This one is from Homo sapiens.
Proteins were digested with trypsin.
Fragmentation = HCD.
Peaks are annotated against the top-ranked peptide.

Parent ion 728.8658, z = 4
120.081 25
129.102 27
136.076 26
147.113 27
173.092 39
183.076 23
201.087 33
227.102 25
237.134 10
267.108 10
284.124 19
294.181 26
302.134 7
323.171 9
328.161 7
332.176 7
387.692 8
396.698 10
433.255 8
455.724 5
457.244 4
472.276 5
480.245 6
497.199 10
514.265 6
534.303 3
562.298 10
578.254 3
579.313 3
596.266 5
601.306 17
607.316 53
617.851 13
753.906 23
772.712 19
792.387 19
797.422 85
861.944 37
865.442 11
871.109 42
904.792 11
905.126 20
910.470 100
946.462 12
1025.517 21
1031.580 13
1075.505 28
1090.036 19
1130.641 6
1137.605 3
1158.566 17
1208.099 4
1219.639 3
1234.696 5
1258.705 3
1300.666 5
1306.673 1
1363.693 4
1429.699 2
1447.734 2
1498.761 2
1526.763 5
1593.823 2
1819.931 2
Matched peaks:
147.11	y1 +K
294.18	y2 +F
457.24	y3 +Y
514.27	y4 +G
1234.70	y11
617.85	y11++
753.91	y14++ +GSQ
1593.82	y15 +S
797.42	y15++
861.94	y16++ +E
1819.93	y17 +P
910.47	y17++
607.32	y17+++
1025.52	y19++ +TE
1090.04	y20++ +E
1158.57	y21++ +H
772.71	y21+++
1208.10	y22++ +V
871.11	y24+++ +PV
904.79	y25+++ +T
201.09	b2 +EA
302.13	b3 +T
129.10	y1-H2O
183.08	b2-H2O
284.12	b3-H2O
480.25	b5-H2O
579.31	b6-H2O
946.46	b9-H2O
1075.51	b10-H2O
173.09	a2
227.10	internal EP
237.13	internal VH
267.11	internal HE
433.26	internal PVVH
497.20	internal HETE
562.30	internal PVVHE
120.08	F immonium
136.08	Y immonium
905.13	y25+++ 13C
Proposed peptide: EATPVVHETEPESGSQPRPAVLSGYFK - almost certain, 99%
Mods: none
Theoretical neutral mass: 2911.4352 Da
Matched intensity: 84%
Bond coverage: 15 of 26
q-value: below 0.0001
Protein match: Protein PRRC2C (PRRC2C, Q9Y520)
Position in protein: 639-665
Organism: Homo sapiens
Neutral mass: 2911.434 Da